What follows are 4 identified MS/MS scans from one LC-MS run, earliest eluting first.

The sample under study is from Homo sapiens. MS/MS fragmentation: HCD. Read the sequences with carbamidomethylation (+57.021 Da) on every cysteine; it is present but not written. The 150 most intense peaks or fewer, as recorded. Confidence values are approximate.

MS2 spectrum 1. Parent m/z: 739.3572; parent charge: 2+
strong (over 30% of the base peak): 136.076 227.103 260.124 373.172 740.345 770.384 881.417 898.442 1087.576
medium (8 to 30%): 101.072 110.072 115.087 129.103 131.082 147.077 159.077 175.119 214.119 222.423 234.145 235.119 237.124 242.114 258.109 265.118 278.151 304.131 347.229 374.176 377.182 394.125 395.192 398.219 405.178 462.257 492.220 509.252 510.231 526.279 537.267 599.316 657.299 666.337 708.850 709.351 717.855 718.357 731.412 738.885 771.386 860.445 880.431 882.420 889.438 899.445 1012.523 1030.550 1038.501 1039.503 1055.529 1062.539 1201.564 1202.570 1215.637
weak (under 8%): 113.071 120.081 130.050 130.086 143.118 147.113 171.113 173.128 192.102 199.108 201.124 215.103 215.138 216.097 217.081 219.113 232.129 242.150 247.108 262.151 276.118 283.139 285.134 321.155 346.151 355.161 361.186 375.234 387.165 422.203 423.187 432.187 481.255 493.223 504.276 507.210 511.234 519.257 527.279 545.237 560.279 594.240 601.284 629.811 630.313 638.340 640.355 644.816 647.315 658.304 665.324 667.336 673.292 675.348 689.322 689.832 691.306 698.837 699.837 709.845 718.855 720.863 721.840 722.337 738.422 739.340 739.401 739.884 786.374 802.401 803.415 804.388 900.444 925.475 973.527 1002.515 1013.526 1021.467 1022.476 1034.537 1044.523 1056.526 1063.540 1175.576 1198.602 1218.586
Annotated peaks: 147.077 (y1) | 276.118 (y2) | 373.172 (y3) | 510.231 (y4) | 657.299 (y5) | 770.384 (y6) | 898.442 (y7) | 1055.529 (y8) | 1218.586 (y9) | 159.077 (b2) | 260.124 (b3) | 423.187 (b4) | 130.050 (y1-NH3) | 258.109 (y2-H2O) | 355.161 (y3-H2O) | 492.220 (y4-H2O) | 377.182 (y6-NH3++) | 880.431 (y7-H2O) | 881.417 (y7-NH3) | 1038.501 (y8-NH3) | 519.257 (y8-H2O++) | 1201.564 (y9-NH3) | 601.284 (y9-NH3++) | 242.114 (b3-H2O) | 405.178 (b4-H2O) | 691.306 (b6-NH3) | 804.388 (b7-NH3) | 131.082 (a2) | 232.129 (a3) | 395.192 (a4) | 199.108 (internal PE-CO) | 227.103 (internal PE) | 235.119 (internal HP) | 237.124 (internal TY-CO) | 242.150 (internal QL) | 247.108 (internal TY-H2O) | 265.118 (internal TY) | 285.134 (internal FH) | 321.155 (internal YR(+0.98)) | 398.219 (internal LFH) | 422.203 (internal TYR(+0.98)) | 511.234 (internal FHPE) | 526.279 (internal QLFH) | 101.072 (immonium Q) | 110.072 (immonium H) | 120.081 (immonium F) | 136.076 (immonium Y) | 374.176 (y3 isotope) | 493.223 (y4-H2O isotope) | 527.279 (internal QLFH isotope) | 658.304 (y5 isotope) | 771.386 (y6 isotope) | 882.420 (y7-NH3 isotope) | 899.445 (y7 isotope) | 900.444 (y7 2nd isotope) | 1039.503 (y8-NH3 isotope) | 1056.526 (y8 isotope) | 1202.570 (y9-NH3 isotope)
Call: TGTYR(+0.98)QLFHPEQ
Estimated confidence: near certain, 99%
Mods: citrullination on R5
Calculated monoisotopic mass: 1476.6997 Da
Mass error: +0.1 ppm
Cleavages seen: 10 of 11

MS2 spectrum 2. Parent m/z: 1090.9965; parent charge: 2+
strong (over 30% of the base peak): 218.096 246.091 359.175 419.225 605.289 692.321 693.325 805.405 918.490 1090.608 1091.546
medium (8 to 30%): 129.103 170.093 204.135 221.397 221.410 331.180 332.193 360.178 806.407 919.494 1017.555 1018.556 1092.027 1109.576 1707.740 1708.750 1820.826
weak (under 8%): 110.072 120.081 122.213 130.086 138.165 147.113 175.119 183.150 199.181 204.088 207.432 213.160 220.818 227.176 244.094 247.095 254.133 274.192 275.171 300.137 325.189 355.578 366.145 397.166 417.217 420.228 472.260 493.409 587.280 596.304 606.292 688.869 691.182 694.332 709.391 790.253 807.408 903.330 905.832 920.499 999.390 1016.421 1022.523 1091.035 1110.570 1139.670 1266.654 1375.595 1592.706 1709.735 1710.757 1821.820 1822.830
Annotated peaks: 147.113 (y1) | 204.135 (y2) | 275.171 (y3) | 332.193 (y4) | 419.225 (y5) | 605.289 (y7) | 692.321 (y8) | 805.405 (y9) | 918.490 (y10) | 1017.555 (y11) | 1708.750 (y16) | 129.103 (y1-H2O) | 130.086 (y1-NH3) | 587.280 (y7-H2O) | 199.181 (internal LI-CO) | 213.160 (internal VI) | 227.176 (internal LI) | 244.094 (internal EN) | 420.228 (y5 isotope) | 606.292 (y7 isotope) | 693.325 (y8 isotope) | 694.332 (y8 2nd isotope) | 806.407 (y9 isotope) | 807.408 (y9 2nd isotope) | 919.494 (y10 isotope) | 920.499 (y10 2nd isotope) | 1018.556 (y11 isotope)
Call: MLIDCENQCVIISGESGAGK
Estimated confidence: very likely, 90%
Mods: only the fixed ones
Calculated monoisotopic mass: 2179.9912 Da
Mass error: -5.8 ppm
Cleavages seen: 11 of 19

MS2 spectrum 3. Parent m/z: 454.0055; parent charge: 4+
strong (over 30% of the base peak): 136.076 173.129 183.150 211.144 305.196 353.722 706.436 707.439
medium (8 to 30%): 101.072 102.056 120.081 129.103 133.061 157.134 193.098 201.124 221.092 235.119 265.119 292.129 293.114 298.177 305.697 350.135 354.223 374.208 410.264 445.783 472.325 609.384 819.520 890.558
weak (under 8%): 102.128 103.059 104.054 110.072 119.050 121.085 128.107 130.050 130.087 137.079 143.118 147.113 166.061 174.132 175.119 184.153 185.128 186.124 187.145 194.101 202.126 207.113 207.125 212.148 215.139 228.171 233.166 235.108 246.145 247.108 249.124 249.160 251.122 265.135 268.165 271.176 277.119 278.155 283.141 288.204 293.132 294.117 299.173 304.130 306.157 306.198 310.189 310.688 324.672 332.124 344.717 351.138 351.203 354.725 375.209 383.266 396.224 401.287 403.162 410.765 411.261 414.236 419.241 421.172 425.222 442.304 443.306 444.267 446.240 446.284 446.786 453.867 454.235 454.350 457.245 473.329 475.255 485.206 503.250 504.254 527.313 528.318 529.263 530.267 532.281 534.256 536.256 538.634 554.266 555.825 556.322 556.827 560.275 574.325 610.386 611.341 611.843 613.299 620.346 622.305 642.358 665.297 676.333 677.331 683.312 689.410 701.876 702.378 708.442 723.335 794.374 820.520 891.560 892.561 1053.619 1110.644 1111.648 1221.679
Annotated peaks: 175.119 (y1) | 288.204 (y2) | 401.287 (y3) | 472.325 (y4) | 609.384 (y5) | 305.196 (y5++) | 706.436 (y6) | 353.722 (y6++) | 819.520 (y7) | 410.264 (y7++) | 890.558 (y8) | 445.783 (y8++) | 1053.619 (y9) | 527.313 (y9++) | 1110.644 (y10) | 555.825 (y10++) | 620.346 (y11++) | 701.876 (y12++) | 201.124 (b2) | 298.177 (b3) | 411.261 (b4) | 574.325 (b5) | 271.176 (y2-NH3) | 689.410 (y6-NH3) | 1221.679 (y11-H2O) | 611.341 (y11-H2O++) | 173.129 (a2) | 383.266 (a4) | 157.134 (internal AL-CO) | 183.150 (internal PI-CO) | 185.128 (internal AL) | 193.098 (internal GY-CO) | 207.113 (internal YA-CO) | 207.125 (internal PH-CO) | 211.144 (internal PI) | 221.092 (internal GY) | 235.108 (internal YA) | 235.119 (internal PH) | 265.119 (internal YE-CO) | 292.129 (internal GYA) | 293.114 (internal YE) | 306.157 (internal PHA) | 332.124 (internal YEG-H2O) | 350.135 (internal YEG) | 374.208 (internal PIY) | 419.241 (internal ALPH) | 421.172 (internal EGYA) | 503.250 (internal PIYE) | 560.275 (internal PIYEG) | 723.335 (internal PIYEGY) | 102.056 (immonium E) | 110.072 (immonium H) | 136.076 (immonium Y) | 103.059 (immonium E isotope) | 137.079 (immonium Y isotope) | 174.132 (a2 isotope) | 184.153 (internal PI-CO isotope) | 194.101 (internal GY-CO isotope) | 202.126 (b2 isotope) | 212.148 (internal PI isotope) | 293.132 (internal GYA isotope) | 294.117 (internal YE isotope) | 305.697 (y5++ isotope) | 306.198 (y5++ 2nd isotope) | 351.138 (internal YEG isotope) | 354.223 (y6++ isotope) | 354.725 (y6++ 2nd isotope) | 375.209 (internal PIY isotope) | 410.765 (y7++ isotope) | 446.284 (y8++ isotope) | 446.786 (y8++ 2nd isotope) | 473.329 (y4 isotope) | 504.254 (internal PIYE isotope) | 556.322 (y10++ isotope) | 556.827 (y10++ 2nd isotope) | 610.386 (y5 isotope) | 611.843 (y11-H2O++ isotope) | 702.378 (y12++ isotope) | 707.439 (y6 isotope) | 708.442 (y6 2nd isotope) | 820.520 (y7 isotope) | 891.560 (y8 isotope) | 892.561 (y8 2nd isotope) | 1111.648 (y10 isotope)
Call: TVPIYEGYALPHAILR
Estimated confidence: near certain, 99%
Mods: none
Calculated monoisotopic mass: 1811.9934 Da
Mass error: -0.3 ppm
Cleavages seen: 14 of 15
Apparently also in the isolation window: DGKLDFEEFMK (3+, m/z 453.55): 147.113 (y1) | 278.155 (y2) | 414.236 (b4) | 425.222 (y3) | 529.263 (b5) | 554.266 (y4) | 676.333 (b6) | 683.312 (y5)

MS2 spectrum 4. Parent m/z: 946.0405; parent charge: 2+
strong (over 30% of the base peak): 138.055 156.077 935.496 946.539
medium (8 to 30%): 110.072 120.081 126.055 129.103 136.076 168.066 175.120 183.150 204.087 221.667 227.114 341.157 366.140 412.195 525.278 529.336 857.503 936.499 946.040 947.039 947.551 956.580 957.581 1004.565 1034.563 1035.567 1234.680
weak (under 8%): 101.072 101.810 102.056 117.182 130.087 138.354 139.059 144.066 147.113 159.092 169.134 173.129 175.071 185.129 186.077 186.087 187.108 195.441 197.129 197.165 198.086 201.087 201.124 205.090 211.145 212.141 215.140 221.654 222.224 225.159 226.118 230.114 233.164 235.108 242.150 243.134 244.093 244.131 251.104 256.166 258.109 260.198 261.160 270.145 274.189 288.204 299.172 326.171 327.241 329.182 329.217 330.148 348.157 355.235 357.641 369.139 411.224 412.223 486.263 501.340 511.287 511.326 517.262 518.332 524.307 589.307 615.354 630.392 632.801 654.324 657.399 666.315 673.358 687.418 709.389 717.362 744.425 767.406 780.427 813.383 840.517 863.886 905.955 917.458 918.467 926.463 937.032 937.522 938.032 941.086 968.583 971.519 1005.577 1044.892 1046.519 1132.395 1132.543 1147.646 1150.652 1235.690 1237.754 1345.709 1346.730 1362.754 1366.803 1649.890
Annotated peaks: 156.077 (y1) | 227.114 (y2) | 341.157 (y3) | 412.195 (y4) | 525.278 (y5) | 654.324 (y6) | 767.406 (y7) | 935.496 (y9) | 1034.563 (y10) | 1147.646 (y11) | 1234.680 (y12) | 1362.754 (y13) | 1649.890 (y16) | 329.217 (b3) | 529.336 (b5) | 657.399 (b6) | 744.425 (b7) | 857.503 (b8) | 956.580 (b9) | 1237.754 (b12) | 1366.803 (b13) | 1345.709 (y13-NH3) | 673.358 (y13-NH3++) | 225.159 (b2-NH3) | 511.326 (b5-H2O) | 501.340 (a5) | 937.032 (parent-H2O++) | 937.522 (parent-NH3++) | 946.040 (parent++) | 299.172 (internal IAN) | 329.182 (internal SIQ) | 411.224 (internal PALE) | 524.307 (internal PALEI) | 101.072 (immonium Q) | 102.056 (immonium E) | 110.072 (immonium H) | 936.499 (y9 isotope) | 957.581 (b9 isotope) | 1035.567 (y10 isotope) | 1235.690 (y12 isotope)
Call: KISSIQSIVPALEIANAH
Estimated confidence: near certain, 99%
Mods: none
Calculated monoisotopic mass: 1890.0575 Da
Mass error: +4.7 ppm
Cleavages seen: 14 of 17